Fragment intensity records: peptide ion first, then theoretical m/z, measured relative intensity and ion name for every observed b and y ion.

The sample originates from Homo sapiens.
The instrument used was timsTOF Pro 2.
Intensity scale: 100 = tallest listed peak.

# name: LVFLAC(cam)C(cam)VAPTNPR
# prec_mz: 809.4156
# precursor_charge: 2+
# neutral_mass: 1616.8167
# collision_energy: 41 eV
213.160  17 [b2]; 272.172  66 [y2]; 360.228  20 [b3]; 473.312  45 [b4]; 487.262  47 [y4]; 544.349  61 [b5]
584.315  100 [y5]; 655.352  53 [y6]; 704.380  70 [b6]; 754.421  48 [y7]; 864.411  26 [b7]; 914.451  95 [y8]
963.479  14 [b8]; 1034.516  37 [b9]; 1074.482  51 [y9]; 1145.519  70 [y10]; 1258.603  30 [y11]
$$$$

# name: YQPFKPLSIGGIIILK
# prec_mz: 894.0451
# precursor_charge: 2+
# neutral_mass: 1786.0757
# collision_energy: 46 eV
260.197  28 [y2]; 292.129  30 [b2]; 373.281  43 [y3]; 389.182  77 [b3]; 486.365  16 [y4]; 536.250  63 [b4]
656.471  23 [y6]; 664.345  25 [b5]; 713.492  23 [y7]; 761.398  59 [b6]; 826.576  59 [y8]; 913.608  37 [y9]
1026.692  27 [y10]; 1074.598  36 [b9]; 1123.745  100 [y11]; 1188.641  57 [b11]; 1251.840  24 [y12]; 1301.725  23 [b12]
1414.809  21 [b13]; 1495.961  24 [y14]; 1527.893  15 [b14]; 1640.977  19 [b15]
$$$$

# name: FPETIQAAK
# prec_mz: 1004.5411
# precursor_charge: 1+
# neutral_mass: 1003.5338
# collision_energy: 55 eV
417.246  100 [y4]; 475.219  51 [b4]; 530.330  9 [y5]; 588.303  27 [b5]; 631.377  20 [y6]; 787.398  42 [b7]
$$$$

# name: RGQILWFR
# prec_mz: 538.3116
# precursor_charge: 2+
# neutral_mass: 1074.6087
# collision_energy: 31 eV
455.272  79 [b4]; 508.267  74 [y3]; 568.357  49 [b5]; 621.351  56 [y4]; 734.435  100 [y5]; 754.436  49 [b6]
862.493  39 [y6]; 901.504  90 [b7]; 919.515  75 [y7]
$$$$

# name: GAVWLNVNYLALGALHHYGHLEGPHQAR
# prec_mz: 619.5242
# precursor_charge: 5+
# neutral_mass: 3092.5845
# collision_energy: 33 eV
397.699  79 [y7²⁺]; 527.298  68 [b5]; 551.281  100 [y10²⁺]; 608.326  46 [y5]; 641.341  48 [b6]; 665.348  38 [y6]
701.342  66 [y12²⁺]; 740.409  44 [b7]; 794.390  57 [y7]; 826.414  64 [y14²⁺]; 854.452  45 [b8]; 890.443  23 [y16²⁺]
946.985  59 [y17²⁺]; 982.504  63 [y18²⁺]; 1039.046  61 [y19²⁺]; 1101.555  30 [y10]; 1177.599  67 [y21²⁺]
$$$$

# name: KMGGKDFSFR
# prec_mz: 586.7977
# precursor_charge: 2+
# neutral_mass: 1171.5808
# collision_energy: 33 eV
409.219  79 [y3]; 502.281  67 [b5]; 556.288  61 [y4]; 617.308  59 [b6]; 671.315  100 [y5]; 764.376  67 [b7]
799.410  89 [y6]; 851.408  59 [b8]; 856.431  54 [y7]; 913.453  24 [y8]; 998.476  81 [b9]; 1044.493  59 [y9]
$$$$

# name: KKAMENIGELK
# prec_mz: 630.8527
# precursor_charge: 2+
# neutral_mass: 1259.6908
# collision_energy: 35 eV
389.239  63 [y3]; 446.261  82 [y4]; 559.345  34 [y5]; 588.317  51 [b5]; 673.388  43 [y6]; 702.360  100 [b6]
802.430  37 [y7]; 815.444  35 [b7]; 872.466  50 [b8]; 933.471  42 [y8]; 1001.508  47 [b9]; 1004.508  37 [y9]
1114.593  31 [b10]; 1132.603  52 [y10]
$$$$

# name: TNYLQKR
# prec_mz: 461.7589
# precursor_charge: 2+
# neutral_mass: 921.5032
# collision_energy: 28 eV
216.098  5 [b2]; 303.214  9 [y2]; 379.161  26 [b3]; 431.272  64 [y3]; 492.245  6 [b4]; 544.357  72 [y4]
707.420  100 [y5]; 821.463  14 [y6]
$$$$

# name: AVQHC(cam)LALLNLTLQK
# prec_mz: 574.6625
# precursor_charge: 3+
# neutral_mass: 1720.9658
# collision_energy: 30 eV
388.255  76 [y3]; 602.387  66 [y5]; 667.866  78 [b12²⁺]; 709.345  41 [b6]; 716.430  97 [y6]; 780.382  72 [b7]
829.514  32 [y7]; 893.466  43 [b8]; 942.598  100 [y8]; 1006.550  68 [b9]; 1126.719  31 [y10]
$$$$

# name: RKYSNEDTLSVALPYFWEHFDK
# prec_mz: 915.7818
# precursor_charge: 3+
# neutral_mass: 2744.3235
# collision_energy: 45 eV
409.208  56 [y3]; 448.267  46 [b3]; 497.733  92 [b8²⁺]; 546.267  43 [y4]; 554.275  88 [b9²⁺]; 597.791  78 [b10²⁺]
634.790  100 [y9²⁺]; 649.342  38 [b5]; 675.310  66 [y5]; 682.844  61 [b12²⁺]; 691.332  92 [y10²⁺]; 739.386  71 [b13²⁺]
776.385  59 [y12²⁺]; 778.384  75 [b6]; 861.389  74 [y6]; 893.411  84 [b7]; 994.459  55 [b8]; 1008.457  48 [y7]
1107.543  44 [b9]; 1169.069  69 [b19²⁺]; 1171.521  32 [y8]; 1194.575  65 [b10]; 1268.573  15 [y9]; 1293.643  54 [b11]
1364.680  31 [b12]; 1381.658  52 [y10]; 1452.695  71 [y11]; 1477.765  33 [b13]
$$$$

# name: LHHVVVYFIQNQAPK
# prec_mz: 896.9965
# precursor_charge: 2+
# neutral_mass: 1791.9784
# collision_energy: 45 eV
388.209  100 [b3]; 487.278  49 [b4]; 557.304  58 [y5]; 586.346  39 [b5]; 685.363  17 [y6]; 685.414  37 [b6]
848.478  60 [b7]; 945.515  52 [y8]; 1108.579  49 [y9]; 1207.647  18 [y10]; 1306.715  44 [y11]; 1405.784  22 [y12]
1478.790  68 [b12]
$$$$

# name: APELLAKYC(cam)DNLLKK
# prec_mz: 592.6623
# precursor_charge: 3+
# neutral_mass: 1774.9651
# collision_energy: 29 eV
411.224  35 [b4]; 626.840  100 [y10²⁺]; 638.306  54 [b11²⁺]; 683.382  58 [y11²⁺]; 739.924  52 [y12²⁺]; 751.390  45 [b13²⁺]
804.445  49 [y13²⁺]; 1181.635  38 [y9]; 1365.756  48 [y11]
$$$$

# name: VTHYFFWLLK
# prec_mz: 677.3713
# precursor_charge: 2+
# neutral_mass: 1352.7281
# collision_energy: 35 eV
260.197  67 [y2]; 338.182  78 [b3]; 501.246  38 [b4]; 559.360  51 [y4]; 648.314  68 [b5]; 795.382  67 [b6]
853.497  49 [y6]; 981.462  29 [b7]; 1016.560  39 [y7]; 1094.546  100 [b8]; 1153.619  47 [y8]; 1254.667  38 [y9]
$$$$